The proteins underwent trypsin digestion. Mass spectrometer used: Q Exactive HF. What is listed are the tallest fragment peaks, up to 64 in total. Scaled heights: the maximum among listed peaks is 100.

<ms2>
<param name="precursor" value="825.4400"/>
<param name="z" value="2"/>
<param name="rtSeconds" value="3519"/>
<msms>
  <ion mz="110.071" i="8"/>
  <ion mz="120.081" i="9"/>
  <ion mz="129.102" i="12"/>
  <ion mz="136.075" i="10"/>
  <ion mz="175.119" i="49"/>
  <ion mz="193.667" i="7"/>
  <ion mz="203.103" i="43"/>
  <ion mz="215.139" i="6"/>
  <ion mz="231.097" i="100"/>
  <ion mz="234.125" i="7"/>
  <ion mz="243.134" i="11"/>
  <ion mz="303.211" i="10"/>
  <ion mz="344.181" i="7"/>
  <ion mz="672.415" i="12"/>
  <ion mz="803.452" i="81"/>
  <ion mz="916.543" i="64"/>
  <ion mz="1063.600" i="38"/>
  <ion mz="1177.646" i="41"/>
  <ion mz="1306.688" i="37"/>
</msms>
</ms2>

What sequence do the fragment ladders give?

The precursor has m/z 825.4400 and charge 2+, which gives a neutral mass of 1648.865 Da.

y series read C-terminus first; origin at water plus a proton (19.018):
y1 175.119: +156.101 = R
y2 303.211: +128.092 = K
y 672.415: +369.204 = an unread stretch
y 803.452: +131.037 = M
y 916.543: +113.091 = L/I
y 1063.600: +147.057 = F
y 1177.646: +114.046 = N
y 1306.688: +129.042 = E
Interval from the last y ion to the full peptide (MH+): 343.18 = an unread stretch

The b ladder begins at 1.007 (a proton) and is read from the N-terminus:
b2 231.097: +230.090 = a gap that may be E + T, or M + V (this step gives no order)
b3 344.181: +113.084 = L/I

Sequence with mass gaps: [gap 230.090]LENFLM[gap 369.204]KR. L stands for leucine or isoleucine, which have the same mass.

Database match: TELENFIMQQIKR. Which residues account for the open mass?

TE accounts for the 230.090 gap (calc. 230.090).
QQI accounts for the 369.204 gap (calc. 369.201).
The whole peptide comes to 1648.861 Da, against 1648.865 measured.

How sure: very strong, 99%
Identified fragments: 231.097: b2 | 803.452: y6 | 916.543: y7 | 175.119: y1 | 203.103: a2 | 1177.646: y9 | 1063.600: y8 | 1306.688: y10 | 672.415: y5 | 243.134: EL internal | 303.211: y2 | 120.081: F immonium | 344.181: b3 | 215.139: EL-CO internal